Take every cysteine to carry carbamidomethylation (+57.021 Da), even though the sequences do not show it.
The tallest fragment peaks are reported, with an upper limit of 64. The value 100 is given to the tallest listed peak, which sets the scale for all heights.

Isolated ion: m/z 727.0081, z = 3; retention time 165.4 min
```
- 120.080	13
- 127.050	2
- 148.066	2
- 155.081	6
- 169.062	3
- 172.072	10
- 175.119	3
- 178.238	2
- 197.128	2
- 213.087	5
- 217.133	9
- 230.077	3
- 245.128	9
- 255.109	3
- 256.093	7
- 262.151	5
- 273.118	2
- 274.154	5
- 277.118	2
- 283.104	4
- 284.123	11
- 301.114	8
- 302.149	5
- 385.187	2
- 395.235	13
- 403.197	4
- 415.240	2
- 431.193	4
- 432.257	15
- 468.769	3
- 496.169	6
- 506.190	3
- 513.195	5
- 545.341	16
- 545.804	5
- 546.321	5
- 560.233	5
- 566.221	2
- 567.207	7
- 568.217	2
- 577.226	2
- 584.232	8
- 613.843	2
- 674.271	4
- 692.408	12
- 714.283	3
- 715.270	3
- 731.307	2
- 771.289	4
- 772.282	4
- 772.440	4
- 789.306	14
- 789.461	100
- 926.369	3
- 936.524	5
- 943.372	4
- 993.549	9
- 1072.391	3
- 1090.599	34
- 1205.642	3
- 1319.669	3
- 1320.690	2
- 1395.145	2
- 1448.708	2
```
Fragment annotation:
y1 +R 175.119
y2 +S 262.151
y4 +GI 432.257
y5 +L 545.341
y6 +F 692.408
y7 +P 789.461
y7 2+ 395.235
y8 +F 936.524
y8 2+ 468.769
y9 +G 993.549
y10 +P 1090.599
y10 2+ 545.804
y11 +D 1205.642
y12 +N 1319.669
y13 +E 1448.708
b3 +(ac)-SGN 301.114
b5 +PD 513.195
b6 +A 584.232
b7 +F 731.307
y2-NH3 245.128
y7-NH3 772.440
b2-H2O 169.062
b3-H2O 283.104
b5-NH3 496.169
b6-H2O 566.221
b6-NH3 567.207
b10-NH3 1072.391
a3 273.118
int(PG) 155.081
int(GN) 172.072
int(PD) 213.087
int(ND) 230.077
int(FE) 277.118
int(PDA) 284.123
int(PGF) 302.149
int(PDAF) 431.193
int(FEND) 506.190
int(PDAFE) 560.233
imm F 120.080
Proposed peptide: (ac)-SGNPDAFENDPGFPFLGISR
Conf.: 0.99
Mods: acetylation on the N-terminus
Chemical formula: C98H139N25O32
Mass error: +0.3 ppm
Bond coverage: 15 of 19
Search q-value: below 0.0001
Protein match: Myosin-3 (myo-3, P12844)
Protein positions: 2-21
Organism: Caenorhabditis elegans
Observed mass: 2178.002 Da
Order not fixed by the main ion series: S1-N3, P4-D5, G17-I18

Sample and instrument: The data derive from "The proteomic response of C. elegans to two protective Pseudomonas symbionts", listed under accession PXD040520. The sample was sourced from Caenorhabditis elegans. Recorded for this sample: material: whole body; genotype: wild type; treatment: Escherichia coli OP50 (control); time: 12 h post L4 (young adult); medium: peptone-free medium plates. Digest: trypsin. Acquired on Orbitrap Fusion Lumos with HCD.